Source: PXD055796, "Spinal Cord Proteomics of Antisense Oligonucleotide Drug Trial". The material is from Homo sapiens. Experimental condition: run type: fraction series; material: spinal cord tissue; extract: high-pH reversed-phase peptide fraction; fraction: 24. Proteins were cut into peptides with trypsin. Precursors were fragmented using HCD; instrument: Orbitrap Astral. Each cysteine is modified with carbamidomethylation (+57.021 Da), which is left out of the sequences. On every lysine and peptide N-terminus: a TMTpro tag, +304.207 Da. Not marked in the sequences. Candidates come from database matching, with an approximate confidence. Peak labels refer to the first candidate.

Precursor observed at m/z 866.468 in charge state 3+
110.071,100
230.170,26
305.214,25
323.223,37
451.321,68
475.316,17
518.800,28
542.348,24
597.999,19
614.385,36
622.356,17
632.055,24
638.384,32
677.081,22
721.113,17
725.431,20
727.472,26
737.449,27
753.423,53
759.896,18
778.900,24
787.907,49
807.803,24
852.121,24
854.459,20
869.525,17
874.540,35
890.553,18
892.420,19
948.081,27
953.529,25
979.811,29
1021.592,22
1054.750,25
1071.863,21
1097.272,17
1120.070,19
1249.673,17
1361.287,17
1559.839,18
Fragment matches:
mz,ion
451.321,y1 +K
614.385,y2 +Y
727.472,y3 +I
874.540,y4 +F
638.384,b3 +YGI
737.449,b4 +V
1249.673,b10-H2O
787.907,b13-H2O(2+)
110.071,immonium H
305.214,tag ion
Proposed peptide: YGIVLDAGSSHTSMFIYK (0.90)
Modified residues: only the fixed ones
Formula: C107[13C]14H187N23[15N]4O33S
Backbone bonds with an ion: 6 of 17
Protein: Ectonucleoside triphosphate diphosphohydrolase 2 (ENTPD2, Q9Y5L3)
Residues: 40-57
Measured neutral mass: 2596.382 Da